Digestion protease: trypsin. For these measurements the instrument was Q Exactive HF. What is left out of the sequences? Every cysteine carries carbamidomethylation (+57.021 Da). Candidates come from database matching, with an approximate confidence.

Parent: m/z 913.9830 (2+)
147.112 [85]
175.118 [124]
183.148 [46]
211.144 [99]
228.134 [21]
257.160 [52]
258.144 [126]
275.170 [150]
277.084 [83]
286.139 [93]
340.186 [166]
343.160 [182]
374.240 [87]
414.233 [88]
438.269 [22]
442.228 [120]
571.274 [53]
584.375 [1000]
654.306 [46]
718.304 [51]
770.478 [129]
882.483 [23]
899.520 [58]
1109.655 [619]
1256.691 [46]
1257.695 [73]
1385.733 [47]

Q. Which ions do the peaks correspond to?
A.
y1 147.112
y2 275.170
y3 374.240
y5 584.375
y7 770.478
y8 899.520
y10 1109.655
y11 1256.691
y12 1385.733
b3 286.139
b4 343.160
b5 442.228
b6 571.274
b7 718.304
y2-H2O 257.160
y8-NH3 882.483
b7-CH4SO 654.306
a3 258.144
a5 414.233
int(PL-CO) 183.148
int(PL) 211.144
int(VQ) 228.134
int(EM(+15.99)) 277.084
int(PLE) 340.186
int(PLVQ) 438.269

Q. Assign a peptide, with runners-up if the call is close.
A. GDLGVEM(+15.99)PLESVPLVQK
Estimated confidence: 0.99
Other contenders: nothing close

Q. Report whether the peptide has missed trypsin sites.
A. Count: 0.